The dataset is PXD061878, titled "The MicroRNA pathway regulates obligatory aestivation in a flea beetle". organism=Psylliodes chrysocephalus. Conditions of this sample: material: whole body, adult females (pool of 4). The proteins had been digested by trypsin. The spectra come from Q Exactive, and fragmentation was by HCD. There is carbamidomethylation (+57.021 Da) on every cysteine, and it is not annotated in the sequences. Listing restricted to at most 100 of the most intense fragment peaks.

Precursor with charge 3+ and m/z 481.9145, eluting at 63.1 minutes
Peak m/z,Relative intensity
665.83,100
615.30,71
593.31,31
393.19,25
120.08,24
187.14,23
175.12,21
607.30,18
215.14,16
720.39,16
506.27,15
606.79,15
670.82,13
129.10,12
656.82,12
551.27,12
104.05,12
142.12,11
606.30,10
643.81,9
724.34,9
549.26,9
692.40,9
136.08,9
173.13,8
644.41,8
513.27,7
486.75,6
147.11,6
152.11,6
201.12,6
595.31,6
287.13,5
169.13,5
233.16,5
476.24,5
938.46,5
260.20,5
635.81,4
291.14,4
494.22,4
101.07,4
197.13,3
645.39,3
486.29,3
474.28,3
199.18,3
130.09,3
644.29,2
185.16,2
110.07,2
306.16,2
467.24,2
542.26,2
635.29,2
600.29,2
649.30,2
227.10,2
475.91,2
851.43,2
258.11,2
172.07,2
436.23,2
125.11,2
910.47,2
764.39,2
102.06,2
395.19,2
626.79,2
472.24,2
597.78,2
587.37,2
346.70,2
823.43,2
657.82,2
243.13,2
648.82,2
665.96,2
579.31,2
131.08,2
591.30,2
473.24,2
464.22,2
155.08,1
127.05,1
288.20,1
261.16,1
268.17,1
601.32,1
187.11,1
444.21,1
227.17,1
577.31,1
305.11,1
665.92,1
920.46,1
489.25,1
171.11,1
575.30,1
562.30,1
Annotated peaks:
* 101.07 = Imm-Q
* 104.05 = Imm-M
* 173.13 = internal SL-CO
* 175.12 = y1
* 187.14 = a2
* 197.13 = b2-H2O
* 199.18 = internal LL-CO
* 201.12 = internal SL
* 215.14 = b2
* 227.17 = internal LL
* 306.16 = y2
* 393.19 = y3
* 475.91 = prec-H2O^3
* 476.24 = prec-NH3^3
* 489.25 = y4-NH3
* 494.22 = b4
* 506.27 = y4
* 551.27 = y9^2
* 575.30 = y5-H2O
* 579.31 = a5
* 593.31 = y5
* 606.30 = y10-H2O^2
* 606.79 = y10-NH3^2
* 607.30 = b5
* 615.30 = y10^2
* 656.82 = y11-H2O^2
* 665.83 = y11^2
* 692.40 = a6
* 720.39 = b6
* 724.34 = y6
* 823.43 = a7
* 851.43 = b7
* 910.47 = a8
* 920.46 = b8-H2O
* 938.46 = b8
Match: LTQELLMSLSMR + a sodium ion in place of a proton (+21.982 Da) (site open), probability 0.90
Source protein: Uncharacterized protein (PSYICH_LOCUS665, A0A9P0CKB1)
Position in protein: 120-131